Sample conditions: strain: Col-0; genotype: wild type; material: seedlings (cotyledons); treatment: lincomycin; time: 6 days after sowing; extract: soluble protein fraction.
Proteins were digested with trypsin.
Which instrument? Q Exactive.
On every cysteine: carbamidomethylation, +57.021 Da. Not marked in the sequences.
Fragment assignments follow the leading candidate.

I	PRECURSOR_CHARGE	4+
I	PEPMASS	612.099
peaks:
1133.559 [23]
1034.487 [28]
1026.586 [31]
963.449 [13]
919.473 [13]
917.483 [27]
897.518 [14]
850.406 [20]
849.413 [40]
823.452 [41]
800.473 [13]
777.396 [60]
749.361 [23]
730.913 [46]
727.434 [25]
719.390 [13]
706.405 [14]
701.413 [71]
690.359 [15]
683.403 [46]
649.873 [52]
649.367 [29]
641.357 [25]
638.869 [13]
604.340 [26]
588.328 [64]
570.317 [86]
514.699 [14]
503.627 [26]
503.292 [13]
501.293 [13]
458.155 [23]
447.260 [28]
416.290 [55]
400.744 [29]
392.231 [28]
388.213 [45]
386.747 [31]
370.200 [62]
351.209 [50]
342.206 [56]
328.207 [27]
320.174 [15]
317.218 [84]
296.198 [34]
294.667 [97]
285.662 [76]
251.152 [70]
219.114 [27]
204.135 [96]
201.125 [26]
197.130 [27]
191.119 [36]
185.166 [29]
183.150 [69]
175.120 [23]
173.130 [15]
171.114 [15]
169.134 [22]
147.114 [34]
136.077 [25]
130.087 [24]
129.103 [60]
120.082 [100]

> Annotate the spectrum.
  147.114 y1 +K
  204.135 y2 +G
  317.218 y3 +I
  416.290 y4 +V
  727.434 y7 +DPV
  1026.586 y10 +EAV
  638.869 y12^2+ +HL
  730.913 y14^2+ +PS
  823.452 y16^2+ +AN
  251.152 b2 +HL
  388.213 b3 +H
  501.293 b4 +L
  588.328 b5 +S
  294.667 b5^2+
  701.413 b6 +L
  351.209 b6^2+
  800.473 b7 +V
  400.744 b7^2+
  917.483 b17^2+
  129.103 y1-18
  130.087 y1-17
  370.200 b3-18
  570.317 b5-18
  285.662 b5-18^2+
  683.403 b6-18
  342.206 b6-18^2+
  169.134 int. PV-28
  171.114 int. VA
  173.130 int. LS-28
  197.130 int. PV
  201.125 int. LS
  296.198 int. PVV

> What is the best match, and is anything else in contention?
HLHLSLVANPSHLEAVDPVVIGK, secure, 99%

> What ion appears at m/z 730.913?
The peak at m/z 730.913 comes from y14^2+, that is, the last 14 residues (PSHLEAVDPVVIGK), charge 2+.